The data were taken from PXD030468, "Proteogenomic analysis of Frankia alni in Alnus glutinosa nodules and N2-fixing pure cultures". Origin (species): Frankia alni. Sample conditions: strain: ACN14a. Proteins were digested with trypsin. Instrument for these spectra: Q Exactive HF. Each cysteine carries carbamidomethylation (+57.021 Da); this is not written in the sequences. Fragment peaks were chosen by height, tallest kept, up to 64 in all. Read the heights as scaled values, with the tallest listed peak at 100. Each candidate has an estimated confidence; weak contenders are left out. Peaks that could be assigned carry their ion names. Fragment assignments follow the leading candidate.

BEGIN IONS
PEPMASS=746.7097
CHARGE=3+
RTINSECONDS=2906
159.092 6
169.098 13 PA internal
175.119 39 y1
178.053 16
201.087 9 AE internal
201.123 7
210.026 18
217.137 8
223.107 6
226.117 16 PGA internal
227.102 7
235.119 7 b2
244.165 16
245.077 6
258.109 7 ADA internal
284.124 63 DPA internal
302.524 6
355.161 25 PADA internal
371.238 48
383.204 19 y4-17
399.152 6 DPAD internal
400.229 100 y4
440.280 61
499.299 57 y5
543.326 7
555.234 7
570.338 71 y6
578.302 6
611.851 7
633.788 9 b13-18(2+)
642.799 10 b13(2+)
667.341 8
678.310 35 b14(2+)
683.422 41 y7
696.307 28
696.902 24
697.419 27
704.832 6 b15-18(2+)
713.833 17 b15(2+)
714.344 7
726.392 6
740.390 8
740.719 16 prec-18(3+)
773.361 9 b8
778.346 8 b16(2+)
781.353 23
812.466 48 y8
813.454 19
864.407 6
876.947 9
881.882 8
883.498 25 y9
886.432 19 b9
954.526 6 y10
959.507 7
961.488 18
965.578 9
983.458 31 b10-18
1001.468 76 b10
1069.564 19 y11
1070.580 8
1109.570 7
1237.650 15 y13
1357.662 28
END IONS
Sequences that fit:
1) HPAPPSADLDPADAAELAVPGAR (99%)
Mods: none
Precursor mass error: -0.2 ppm
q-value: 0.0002
Protein's organism: Frankia alni
Neutral mass: 2237.107 Da
Order not fixed by the main ion series: H1-P2, A3-D8, P11-A12, P20-A22